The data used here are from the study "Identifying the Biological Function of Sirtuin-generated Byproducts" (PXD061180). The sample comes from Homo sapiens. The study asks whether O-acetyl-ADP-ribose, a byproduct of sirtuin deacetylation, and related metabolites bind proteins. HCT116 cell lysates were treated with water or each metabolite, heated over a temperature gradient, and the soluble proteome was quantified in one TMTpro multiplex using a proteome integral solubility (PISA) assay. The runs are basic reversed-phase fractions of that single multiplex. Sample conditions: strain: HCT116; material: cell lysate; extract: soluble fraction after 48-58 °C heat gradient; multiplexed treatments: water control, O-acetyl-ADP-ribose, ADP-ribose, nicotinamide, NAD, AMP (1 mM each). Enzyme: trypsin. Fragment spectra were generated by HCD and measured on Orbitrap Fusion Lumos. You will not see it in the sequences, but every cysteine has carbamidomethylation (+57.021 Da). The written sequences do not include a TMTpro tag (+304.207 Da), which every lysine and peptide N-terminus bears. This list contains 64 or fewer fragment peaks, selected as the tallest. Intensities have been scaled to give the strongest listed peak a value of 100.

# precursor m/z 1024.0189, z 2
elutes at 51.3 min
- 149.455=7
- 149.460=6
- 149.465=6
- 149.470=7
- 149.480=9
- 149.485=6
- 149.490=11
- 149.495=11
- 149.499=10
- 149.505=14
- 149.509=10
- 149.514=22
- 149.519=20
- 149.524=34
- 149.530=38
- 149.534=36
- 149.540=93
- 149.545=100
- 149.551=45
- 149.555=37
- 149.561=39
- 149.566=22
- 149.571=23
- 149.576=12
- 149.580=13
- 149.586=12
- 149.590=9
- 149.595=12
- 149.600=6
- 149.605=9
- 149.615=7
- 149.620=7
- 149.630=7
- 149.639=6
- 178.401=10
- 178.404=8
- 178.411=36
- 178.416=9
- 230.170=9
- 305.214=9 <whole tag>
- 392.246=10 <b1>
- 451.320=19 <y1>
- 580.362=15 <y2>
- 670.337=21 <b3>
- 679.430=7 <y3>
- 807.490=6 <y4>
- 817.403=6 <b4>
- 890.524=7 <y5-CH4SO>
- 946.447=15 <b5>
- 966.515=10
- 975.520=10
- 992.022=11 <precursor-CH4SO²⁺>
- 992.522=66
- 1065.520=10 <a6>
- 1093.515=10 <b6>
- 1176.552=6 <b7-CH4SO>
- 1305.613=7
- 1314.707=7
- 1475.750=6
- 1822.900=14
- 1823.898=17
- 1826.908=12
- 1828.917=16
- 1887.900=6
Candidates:
1. SYDFEFM[+15.9949]QVEK 90%
Modifications: oxidation on M7
Molecular formula: C81[13C]14H141N15[15N]4O28S
Calculated monoisotopic mass: 2046.0265 Da
Share of listed intensity explained: 14%
Bonds covered: 9 of 10
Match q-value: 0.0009
Protein: Vacuolar protein sorting-associated protein 26A (VPS26A, O75436)
Position in protein: 106-116
Residues the ladder does not order: Y2-D3